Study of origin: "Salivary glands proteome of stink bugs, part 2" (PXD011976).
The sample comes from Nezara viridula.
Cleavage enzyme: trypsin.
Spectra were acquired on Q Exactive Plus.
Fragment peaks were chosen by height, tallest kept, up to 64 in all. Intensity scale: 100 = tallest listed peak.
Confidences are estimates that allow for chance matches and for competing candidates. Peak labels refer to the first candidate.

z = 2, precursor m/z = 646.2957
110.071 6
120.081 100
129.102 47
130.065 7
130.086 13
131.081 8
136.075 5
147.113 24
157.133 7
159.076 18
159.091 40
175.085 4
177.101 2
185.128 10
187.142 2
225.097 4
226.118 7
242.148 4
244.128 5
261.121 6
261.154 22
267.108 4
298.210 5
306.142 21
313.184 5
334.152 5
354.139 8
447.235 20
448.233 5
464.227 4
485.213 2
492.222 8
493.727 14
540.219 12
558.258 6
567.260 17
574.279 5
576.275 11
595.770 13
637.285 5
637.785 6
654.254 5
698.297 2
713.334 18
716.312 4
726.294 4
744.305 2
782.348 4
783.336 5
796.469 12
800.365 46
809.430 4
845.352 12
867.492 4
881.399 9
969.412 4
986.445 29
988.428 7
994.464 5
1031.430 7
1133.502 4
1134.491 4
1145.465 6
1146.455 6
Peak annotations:
110.071  immonium H
120.081  immonium F
129.102  y1-H2O
130.086  y1-NH3
131.081  a2
147.113  y1
159.076  b2
159.091  immonium W
225.097  internal SH
244.128  y2-NH3
261.154  y2
267.108  internal HE
306.142  b3
334.152  internal FW
354.139  internal SHE
447.235  y3
464.227  a4
485.213  y7-NH3++
492.222  b4
493.727  y7++
540.219  internal WSHE
567.260  y8++
576.275  y4
595.770  y9++
637.285  prec-H2O++
637.785  prec-NH3++
698.297  b6-H2O
713.334  y5
716.312  b6
782.348  y6-H2O
783.336  y6-NH3
800.365  y6
845.352  b7
969.412  y7-NH3
986.445  y7
1031.430  b8
1133.502  y8
1145.465  b9
Peptide call: TGFWSHEWNK
How sure: confident
Modifications: none; Molecular formula: C61H78N16O16; Theoretical neutral mass: 1290.5782 Da; Share of listed intensity explained: 80%; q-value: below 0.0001; Protein match: Uncharacterized protein (NEZAVI_LOCUS14726, A0A9P0MYA5); Position in protein: 111-120; Organism: Nezara viridula